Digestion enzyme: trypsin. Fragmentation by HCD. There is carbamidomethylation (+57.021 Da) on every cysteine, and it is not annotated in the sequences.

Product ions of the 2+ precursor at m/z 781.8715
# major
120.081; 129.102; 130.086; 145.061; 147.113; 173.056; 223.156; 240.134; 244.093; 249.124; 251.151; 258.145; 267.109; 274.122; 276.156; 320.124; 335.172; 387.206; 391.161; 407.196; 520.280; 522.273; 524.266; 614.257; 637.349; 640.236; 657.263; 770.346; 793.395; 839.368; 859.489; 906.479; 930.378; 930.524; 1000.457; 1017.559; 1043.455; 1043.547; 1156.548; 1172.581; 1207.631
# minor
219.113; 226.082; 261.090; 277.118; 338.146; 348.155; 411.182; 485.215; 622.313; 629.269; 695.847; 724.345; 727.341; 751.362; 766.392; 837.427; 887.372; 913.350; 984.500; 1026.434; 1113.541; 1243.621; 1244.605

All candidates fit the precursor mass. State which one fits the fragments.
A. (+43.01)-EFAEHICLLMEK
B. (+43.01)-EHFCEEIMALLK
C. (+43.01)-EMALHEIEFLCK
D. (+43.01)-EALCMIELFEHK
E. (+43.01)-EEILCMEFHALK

Option A. Count the b and y ions that match: 20 for A, 3 for B, 3 for C, 4 for D and 3 for E.

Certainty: confident
Peak labels: [(120.081, "imm. F"), (129.102, "y1-H2O"), (130.086, "y1-NH3"), (145.061, "a1"), (147.113, "y1"), (173.056, "b1"), (219.113, "int FA"), (223.156, "int HI-CO"), (251.151, "int HI"), (258.145, "y2-H2O"), (261.090, "int ME"), (267.109, "int EH"), (274.122, "int IC"), (276.156, "y2"), (320.124, "b2"), (338.146, "int AEH"), (348.155, "int FAE"), (387.206, "int ICL"), (391.161, "b3"), (407.196, "y3"), (411.182, "int HIC"), (485.215, "int FAEH"), (520.280, "y4"), (522.273, "y8 2+"), (524.266, "int HICL"), (622.313, "y10 2+"), (629.269, "a5"), (657.263, "b5"), (695.847, "y11 2+"), (770.346, "b6"), (793.395, "y6"), (906.479, "y7"), (930.378, "b7"), (1043.455, "b8"), (1043.547, "y8"), (1156.548, "b9"), (1172.581, "y9"), (1243.621, "y10")]